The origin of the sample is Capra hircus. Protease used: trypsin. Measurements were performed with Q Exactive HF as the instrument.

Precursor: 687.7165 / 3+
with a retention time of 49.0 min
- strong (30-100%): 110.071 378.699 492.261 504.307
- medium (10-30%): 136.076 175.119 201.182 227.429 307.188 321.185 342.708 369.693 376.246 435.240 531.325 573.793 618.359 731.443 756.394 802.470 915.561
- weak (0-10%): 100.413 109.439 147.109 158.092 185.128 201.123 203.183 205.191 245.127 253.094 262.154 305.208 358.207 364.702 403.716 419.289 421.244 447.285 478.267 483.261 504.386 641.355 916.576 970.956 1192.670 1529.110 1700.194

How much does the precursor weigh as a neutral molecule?
A neutral mass of 2060.128 Da follows from (m/z − 1.00728) × 3.

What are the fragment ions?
{"378.699": "b5(2+)", "110.071": "imm(H)", "492.261": "b7(2+)", "504.307": "b3", "802.470": "y8", "321.185": "b4(2+)", "175.119": "y1", "435.240": "b6(2+)", "618.359": "y6", "376.246": "b1", "915.561": "y9", "136.076": "imm(Y)", "573.793": "b8(2+)", "369.693": "b5-H2O(2+)", "756.394": "b5", "531.325": "y5", "731.443": "y7", "447.285": "b2", "483.261": "b7-H2O(2+)", "358.207": "y3-NH3", "419.289": "a2", "1192.670": "y11", "641.355": "b4", "158.092": "y1-NH3", "245.127": "y2-NH3", "253.094": "internal-HD", "201.123": "internal-LS", "185.128": "internal-LA", "262.154": "y2"}

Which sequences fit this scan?
(itraq8)-AAGHDINYLALSGVLSR, very high, 99%

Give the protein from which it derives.
Alpha-methylacyl-CoA racemase (AMACR, A0A452E8V4), residues 119 to 135.

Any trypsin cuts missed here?
Missed cleavages: none.

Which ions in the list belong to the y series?
y1, y2, y5, y6, y7, y8, y9 and y11.